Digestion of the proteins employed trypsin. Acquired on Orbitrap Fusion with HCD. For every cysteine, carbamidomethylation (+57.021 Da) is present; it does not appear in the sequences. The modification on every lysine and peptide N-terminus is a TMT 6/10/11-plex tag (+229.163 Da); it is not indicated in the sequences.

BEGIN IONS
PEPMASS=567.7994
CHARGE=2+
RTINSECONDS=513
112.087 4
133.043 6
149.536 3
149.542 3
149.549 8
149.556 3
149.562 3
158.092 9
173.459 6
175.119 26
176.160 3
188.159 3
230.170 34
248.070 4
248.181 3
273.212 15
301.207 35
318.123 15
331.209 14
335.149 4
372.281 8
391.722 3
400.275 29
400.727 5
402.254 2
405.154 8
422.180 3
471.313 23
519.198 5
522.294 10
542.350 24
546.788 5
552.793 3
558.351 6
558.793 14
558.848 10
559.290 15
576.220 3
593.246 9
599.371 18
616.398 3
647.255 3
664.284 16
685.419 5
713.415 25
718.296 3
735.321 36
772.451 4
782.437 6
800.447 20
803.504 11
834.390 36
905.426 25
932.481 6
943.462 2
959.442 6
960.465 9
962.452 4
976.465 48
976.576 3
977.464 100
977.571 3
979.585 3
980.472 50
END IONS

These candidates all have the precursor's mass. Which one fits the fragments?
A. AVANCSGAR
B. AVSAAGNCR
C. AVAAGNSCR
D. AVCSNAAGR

C, which is AVAAGNSCR. Counting the matched b and y ions gives 8 for A, 9 for B, 14 for C and 6 for D.

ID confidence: 99%
Matched peaks: 175.119 [y1]; 335.149 [y2]; 422.180 [y3]; 593.246 [y5]; 664.284 [y6]; 735.321 [y7]; 834.390 [y8]; 301.207 [b1]; 400.275 [b2]; 471.313 [b3]; 542.350 [b4]; 599.371 [b5]; 713.415 [b6]; 800.447 [b7]; 158.092 [y1-NH3]; 318.123 [y2-NH3]; 405.154 [y3-NH3]; 519.198 [y4-NH3]; 576.220 [y5-NH3]; 647.255 [y6-NH3]; 718.296 [y7-NH3]; 782.437 [b7-H2O]; 273.212 [a1]; 372.281 [a2]; 685.419 [a6]; 772.451 [a7]; 558.793 [precursor-H2O^2+]; 559.290 [precursor-NH3^2+]; 248.070 [internal-SC]; 112.087 [Imm-R-NH3]; 133.043 [Imm-C(cam)]; 230.170 [whole tag]